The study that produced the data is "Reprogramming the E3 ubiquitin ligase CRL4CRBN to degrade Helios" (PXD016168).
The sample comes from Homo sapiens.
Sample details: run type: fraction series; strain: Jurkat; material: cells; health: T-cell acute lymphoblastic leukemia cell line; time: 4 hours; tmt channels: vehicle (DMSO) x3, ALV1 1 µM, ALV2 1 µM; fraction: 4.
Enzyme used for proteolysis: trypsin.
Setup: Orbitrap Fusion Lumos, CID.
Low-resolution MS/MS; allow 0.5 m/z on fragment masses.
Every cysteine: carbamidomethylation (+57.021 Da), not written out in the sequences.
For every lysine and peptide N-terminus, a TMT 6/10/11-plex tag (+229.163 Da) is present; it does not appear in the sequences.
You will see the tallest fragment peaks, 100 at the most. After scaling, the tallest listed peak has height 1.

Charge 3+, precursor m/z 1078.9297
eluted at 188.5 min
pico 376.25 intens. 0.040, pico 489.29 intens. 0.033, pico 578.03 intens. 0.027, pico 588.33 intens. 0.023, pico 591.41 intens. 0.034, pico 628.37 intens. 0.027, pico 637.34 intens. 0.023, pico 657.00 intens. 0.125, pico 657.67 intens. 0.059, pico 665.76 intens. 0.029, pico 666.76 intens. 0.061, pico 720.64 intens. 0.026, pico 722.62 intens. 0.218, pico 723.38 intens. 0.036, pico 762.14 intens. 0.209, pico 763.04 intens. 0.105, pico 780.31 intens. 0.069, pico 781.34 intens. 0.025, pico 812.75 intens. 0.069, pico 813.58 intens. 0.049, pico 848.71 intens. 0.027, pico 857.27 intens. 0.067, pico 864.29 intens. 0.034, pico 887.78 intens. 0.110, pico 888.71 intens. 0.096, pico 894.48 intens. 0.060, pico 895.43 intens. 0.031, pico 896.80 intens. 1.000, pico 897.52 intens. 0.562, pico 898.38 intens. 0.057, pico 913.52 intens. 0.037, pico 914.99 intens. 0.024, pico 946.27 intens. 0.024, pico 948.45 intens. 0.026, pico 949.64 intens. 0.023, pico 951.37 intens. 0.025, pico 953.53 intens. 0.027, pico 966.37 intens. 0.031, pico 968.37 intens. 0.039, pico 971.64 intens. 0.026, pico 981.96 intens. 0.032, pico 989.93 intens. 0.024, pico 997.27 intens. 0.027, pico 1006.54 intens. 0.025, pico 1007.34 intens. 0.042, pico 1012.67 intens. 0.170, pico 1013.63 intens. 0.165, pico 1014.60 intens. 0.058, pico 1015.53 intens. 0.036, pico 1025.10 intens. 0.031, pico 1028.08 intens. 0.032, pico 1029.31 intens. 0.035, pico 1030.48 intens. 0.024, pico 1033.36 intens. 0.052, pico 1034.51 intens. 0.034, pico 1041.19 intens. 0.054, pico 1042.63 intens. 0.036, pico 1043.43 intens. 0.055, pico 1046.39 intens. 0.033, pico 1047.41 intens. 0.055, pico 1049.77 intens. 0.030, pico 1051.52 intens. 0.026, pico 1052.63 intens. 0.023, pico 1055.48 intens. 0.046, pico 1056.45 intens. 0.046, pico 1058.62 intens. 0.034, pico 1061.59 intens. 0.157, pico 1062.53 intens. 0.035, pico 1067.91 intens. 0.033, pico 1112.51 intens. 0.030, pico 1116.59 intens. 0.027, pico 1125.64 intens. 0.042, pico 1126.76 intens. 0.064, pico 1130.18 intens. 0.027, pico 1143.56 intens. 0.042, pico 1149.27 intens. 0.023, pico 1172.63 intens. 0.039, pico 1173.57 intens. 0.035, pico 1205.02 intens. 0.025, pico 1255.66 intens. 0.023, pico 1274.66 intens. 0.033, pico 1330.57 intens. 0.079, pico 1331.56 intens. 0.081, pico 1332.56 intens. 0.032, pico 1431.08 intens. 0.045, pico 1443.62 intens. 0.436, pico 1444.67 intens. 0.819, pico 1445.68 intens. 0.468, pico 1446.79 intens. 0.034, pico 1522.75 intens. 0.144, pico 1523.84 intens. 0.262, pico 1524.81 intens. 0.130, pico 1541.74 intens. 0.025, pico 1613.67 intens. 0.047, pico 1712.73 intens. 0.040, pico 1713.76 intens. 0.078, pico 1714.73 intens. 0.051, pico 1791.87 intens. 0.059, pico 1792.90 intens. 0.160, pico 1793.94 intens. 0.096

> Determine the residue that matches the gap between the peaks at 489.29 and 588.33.
The spacing comes out at 99.04. That corresponds to valine (V), residue mass 99.07.

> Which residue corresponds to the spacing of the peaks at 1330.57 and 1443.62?
The gap comes to 113.05. The residue that fits is leucine or isoleucine (L/I), residue mass 113.08.

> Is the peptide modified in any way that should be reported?
The answer is no.

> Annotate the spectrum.
y(1) at 376.25 | y(2) at 489.29 | y(3) at 588.33 | y(7) at 1012.67 | y(8) at 1125.64 | y(12) at 1522.75 | y(12)^2+ at 762.14 | y(15)^2+ at 896.80 | b(3) at 591.41 | b(6) at 894.48 | b(8) at 1172.63 | b(10) at 1330.57 | b(11) at 1443.62 | b(11)^2+ at 722.62 | b(14) at 1712.73 | y(6)-H2O at 897.52 | y(15)-H2O^2+ or y(15)-NH3^2+ at 887.78 | b(6) M+1 at 895.43 | y(6)-H2O M+1 at 898.38 | b(8) M+1 at 1173.57 | b(10) M+1 at 1331.56

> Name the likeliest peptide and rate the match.
TFITSDFMTGIPATPGNEIPVEVVLK
ID confidence: confident, 99%

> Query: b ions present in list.
b3, b6, b8, b10, b11 and b14.

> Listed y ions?
y1, y2, y3, y7, y8, y12 and y15.

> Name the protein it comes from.
GMP synthase [glutamine-hydrolyzing] (GMPS, P49915), residues 639 to 664.